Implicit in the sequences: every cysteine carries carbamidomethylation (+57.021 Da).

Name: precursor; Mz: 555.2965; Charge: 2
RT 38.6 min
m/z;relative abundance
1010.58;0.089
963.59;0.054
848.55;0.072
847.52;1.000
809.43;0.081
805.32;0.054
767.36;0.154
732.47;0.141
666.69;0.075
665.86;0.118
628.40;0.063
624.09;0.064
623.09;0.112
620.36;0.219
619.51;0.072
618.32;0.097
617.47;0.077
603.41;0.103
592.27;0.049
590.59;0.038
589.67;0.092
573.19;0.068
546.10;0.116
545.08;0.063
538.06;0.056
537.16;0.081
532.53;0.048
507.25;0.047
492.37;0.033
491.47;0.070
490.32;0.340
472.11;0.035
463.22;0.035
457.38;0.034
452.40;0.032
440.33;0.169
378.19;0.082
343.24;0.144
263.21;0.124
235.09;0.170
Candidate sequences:
1. VYDEIFPVK (99%)
Molecular formula: C54H80N10O15
Bond coverage: 7 of 8
Termini: one end was not made by the enzyme
Residues whose order the peaks leave open: P7-V8
Identified fragments:
ion	m/z
y3	343.24
y4	490.32
y5	603.41
y6	732.47
y7	847.52
y8	1010.58
b2	263.21
b3	378.19
b4	507.25
b5	620.36
b6	767.36
b8	963.59
a2	235.09
a5	592.27
parent-H2O++	546.10
y4 isotope	491.47
y7 isotope	848.55

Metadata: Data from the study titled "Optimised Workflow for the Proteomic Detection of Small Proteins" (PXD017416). The sample was prepared from Bacillus subtilis subsp. subtilis str. 168. Sample conditions: strain: 168 trp+; material: cells (intracellular proteins); extract: Lys-C digest; method: LTQ Orbitrap Elite, CID. Ion dissociation was performed by CID. Fragment tolerance: 0.5 m/z.